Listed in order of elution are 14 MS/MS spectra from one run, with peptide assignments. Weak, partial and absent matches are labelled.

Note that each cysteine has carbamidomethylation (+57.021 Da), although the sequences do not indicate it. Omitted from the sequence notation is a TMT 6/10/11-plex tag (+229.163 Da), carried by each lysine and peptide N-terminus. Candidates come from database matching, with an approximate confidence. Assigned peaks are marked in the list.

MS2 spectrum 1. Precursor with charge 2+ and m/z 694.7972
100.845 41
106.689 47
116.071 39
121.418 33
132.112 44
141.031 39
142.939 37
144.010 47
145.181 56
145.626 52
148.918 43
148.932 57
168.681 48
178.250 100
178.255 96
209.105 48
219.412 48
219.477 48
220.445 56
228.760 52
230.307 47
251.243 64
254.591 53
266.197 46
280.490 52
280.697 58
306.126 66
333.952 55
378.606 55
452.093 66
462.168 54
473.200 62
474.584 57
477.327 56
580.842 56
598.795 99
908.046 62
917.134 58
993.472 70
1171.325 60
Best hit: no reliable match
Observed mass: 1387.580 Da

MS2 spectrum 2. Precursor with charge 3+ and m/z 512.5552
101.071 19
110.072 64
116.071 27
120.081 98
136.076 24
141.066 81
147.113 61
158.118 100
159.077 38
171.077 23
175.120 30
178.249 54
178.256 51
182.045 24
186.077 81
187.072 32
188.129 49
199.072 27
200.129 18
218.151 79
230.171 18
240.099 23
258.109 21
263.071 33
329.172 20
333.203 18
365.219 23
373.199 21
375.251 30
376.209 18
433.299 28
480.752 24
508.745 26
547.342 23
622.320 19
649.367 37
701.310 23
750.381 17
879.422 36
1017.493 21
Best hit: unknown
Observed mass: 1534.644 Da

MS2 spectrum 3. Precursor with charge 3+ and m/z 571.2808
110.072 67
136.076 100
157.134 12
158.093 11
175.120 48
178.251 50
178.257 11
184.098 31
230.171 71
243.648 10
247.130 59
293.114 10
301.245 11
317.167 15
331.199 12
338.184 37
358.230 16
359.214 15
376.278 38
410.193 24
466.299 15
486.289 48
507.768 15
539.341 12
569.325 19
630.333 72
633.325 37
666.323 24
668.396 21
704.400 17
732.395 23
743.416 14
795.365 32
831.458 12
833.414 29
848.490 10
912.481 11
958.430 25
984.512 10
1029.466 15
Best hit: unidentified
Observed mass: 1710.821 Da

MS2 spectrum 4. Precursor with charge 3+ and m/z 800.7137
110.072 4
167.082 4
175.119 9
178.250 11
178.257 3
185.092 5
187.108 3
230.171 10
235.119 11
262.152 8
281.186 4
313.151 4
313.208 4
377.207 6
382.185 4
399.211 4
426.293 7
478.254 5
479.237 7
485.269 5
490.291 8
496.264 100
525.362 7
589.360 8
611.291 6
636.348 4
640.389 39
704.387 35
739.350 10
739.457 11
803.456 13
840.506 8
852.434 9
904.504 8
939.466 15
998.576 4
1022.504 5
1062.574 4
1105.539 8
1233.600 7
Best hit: no peptide assigned
Observed mass: 2399.119 Da

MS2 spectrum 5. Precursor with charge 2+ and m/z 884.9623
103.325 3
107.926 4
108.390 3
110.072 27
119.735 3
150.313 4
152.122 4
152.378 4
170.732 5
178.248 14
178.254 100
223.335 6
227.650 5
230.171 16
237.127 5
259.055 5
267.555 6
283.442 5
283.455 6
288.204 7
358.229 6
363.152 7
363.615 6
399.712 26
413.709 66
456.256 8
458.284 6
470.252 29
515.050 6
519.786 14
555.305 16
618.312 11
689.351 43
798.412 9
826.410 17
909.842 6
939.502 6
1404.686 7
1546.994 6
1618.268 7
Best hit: no reliable match
Observed mass: 1767.910 Da

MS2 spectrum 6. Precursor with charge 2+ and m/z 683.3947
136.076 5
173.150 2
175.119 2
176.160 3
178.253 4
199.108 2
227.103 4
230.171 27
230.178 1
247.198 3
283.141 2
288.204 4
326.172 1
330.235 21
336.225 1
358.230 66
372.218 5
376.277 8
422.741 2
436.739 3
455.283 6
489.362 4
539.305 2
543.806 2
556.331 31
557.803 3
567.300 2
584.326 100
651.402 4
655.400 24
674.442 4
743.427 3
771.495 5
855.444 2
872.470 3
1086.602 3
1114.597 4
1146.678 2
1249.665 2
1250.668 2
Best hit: no reliable match
Observed mass: 1364.775 Da

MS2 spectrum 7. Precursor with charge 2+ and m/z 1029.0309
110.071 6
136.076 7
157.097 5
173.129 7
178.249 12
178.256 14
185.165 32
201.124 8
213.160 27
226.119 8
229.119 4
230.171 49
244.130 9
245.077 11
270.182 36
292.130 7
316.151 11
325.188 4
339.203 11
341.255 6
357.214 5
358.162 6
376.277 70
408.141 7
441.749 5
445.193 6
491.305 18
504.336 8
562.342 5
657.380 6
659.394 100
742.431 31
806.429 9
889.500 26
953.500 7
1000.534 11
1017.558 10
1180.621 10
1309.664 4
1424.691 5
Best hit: unidentified
Observed mass: 2056.047 Da

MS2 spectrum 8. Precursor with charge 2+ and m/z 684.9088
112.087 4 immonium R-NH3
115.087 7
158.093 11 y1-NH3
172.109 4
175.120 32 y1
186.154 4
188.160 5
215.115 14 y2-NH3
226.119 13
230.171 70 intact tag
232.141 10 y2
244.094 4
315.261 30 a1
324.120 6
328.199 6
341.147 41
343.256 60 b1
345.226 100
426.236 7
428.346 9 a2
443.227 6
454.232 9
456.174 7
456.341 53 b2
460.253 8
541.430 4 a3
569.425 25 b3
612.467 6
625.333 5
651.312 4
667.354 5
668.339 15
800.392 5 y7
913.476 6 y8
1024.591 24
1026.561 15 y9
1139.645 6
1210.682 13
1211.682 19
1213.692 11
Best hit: IILM[Oxidation]GINHGR
ID confidence: 0.40
Other possibilities: something else 0.60
Observed mass: 1367.803 Da

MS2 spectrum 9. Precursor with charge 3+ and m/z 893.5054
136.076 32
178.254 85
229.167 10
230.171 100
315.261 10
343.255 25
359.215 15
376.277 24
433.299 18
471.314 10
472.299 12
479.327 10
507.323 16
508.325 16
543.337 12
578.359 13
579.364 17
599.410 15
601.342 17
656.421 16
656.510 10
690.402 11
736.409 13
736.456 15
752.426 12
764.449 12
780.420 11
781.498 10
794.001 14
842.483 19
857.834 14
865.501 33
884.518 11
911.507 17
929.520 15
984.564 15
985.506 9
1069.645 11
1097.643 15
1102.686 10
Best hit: unidentified
Observed mass: 2677.494 Da

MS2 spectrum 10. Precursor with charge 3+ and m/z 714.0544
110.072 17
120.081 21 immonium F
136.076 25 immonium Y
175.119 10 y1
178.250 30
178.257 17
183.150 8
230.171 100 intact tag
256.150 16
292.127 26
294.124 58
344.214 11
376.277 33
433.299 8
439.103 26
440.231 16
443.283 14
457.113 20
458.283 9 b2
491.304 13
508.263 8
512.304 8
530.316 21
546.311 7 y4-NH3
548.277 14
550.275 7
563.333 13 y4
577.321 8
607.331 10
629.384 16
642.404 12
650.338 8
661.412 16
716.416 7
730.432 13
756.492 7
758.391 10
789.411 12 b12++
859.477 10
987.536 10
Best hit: IDFVDRPGLGYDIFQR
ID confidence: 0.40
Other possibilities: something else 0.60
Observed mass: 2139.141 Da

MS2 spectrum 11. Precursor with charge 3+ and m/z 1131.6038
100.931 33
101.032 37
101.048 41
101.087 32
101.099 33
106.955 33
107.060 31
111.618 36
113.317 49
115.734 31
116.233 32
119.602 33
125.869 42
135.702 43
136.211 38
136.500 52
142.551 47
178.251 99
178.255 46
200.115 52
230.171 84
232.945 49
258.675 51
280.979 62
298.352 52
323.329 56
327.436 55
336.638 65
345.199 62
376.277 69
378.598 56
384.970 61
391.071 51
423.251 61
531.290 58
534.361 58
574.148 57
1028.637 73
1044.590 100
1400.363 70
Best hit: unassigned
Observed mass: 3391.790 Da

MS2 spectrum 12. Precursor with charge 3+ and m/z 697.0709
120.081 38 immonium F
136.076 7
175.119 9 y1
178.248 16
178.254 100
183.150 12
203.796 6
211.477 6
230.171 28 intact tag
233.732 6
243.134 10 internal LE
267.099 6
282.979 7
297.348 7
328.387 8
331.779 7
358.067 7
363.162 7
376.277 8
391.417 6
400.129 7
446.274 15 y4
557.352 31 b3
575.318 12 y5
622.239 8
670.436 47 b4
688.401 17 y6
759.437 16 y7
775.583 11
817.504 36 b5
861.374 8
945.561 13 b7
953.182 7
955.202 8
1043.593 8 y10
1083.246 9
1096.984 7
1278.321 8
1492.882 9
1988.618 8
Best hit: VLDLFAGTGNLALEALSR
ID confidence: 0.99
Mods: only the fixed ones
Explained intensity: 48%
Observed mass: 2088.191 Da

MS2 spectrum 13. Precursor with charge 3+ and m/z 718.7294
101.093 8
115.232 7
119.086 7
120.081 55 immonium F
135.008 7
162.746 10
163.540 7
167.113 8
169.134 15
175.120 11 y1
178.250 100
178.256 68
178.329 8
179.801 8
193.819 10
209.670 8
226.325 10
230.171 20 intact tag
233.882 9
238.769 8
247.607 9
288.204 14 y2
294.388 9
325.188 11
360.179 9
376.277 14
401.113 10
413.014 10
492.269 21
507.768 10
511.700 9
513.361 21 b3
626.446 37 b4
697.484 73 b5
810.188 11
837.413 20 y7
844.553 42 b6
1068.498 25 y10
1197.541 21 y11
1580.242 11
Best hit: IGLLAFLEGSSGFSEELR
ID confidence: 0.99
Mods: only the fixed ones
Explained intensity: 44%
Observed mass: 2153.166 Da

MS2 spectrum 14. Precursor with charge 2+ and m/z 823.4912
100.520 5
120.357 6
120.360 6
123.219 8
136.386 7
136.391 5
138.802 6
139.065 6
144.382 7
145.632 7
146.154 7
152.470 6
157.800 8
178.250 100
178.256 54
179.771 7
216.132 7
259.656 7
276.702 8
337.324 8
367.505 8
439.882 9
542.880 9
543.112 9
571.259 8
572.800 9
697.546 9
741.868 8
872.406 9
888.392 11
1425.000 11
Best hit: not identified
Observed mass: 1644.968 Da

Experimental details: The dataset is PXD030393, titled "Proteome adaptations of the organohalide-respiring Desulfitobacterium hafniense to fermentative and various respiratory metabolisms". The origin of the sample is Desulfitobacterium hafniense DCB-2. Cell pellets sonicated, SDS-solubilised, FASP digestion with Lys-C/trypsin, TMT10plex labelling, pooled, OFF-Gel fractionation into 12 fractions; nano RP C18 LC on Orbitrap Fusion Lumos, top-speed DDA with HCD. Recorded for this sample: strain: DCB-2; material: cells; extract: OFF-Gel peptide fraction; fraction: 01. Protease: trypsin. Acquisition details: instrument Orbitrap Fusion Lumos, fragmentation HCD.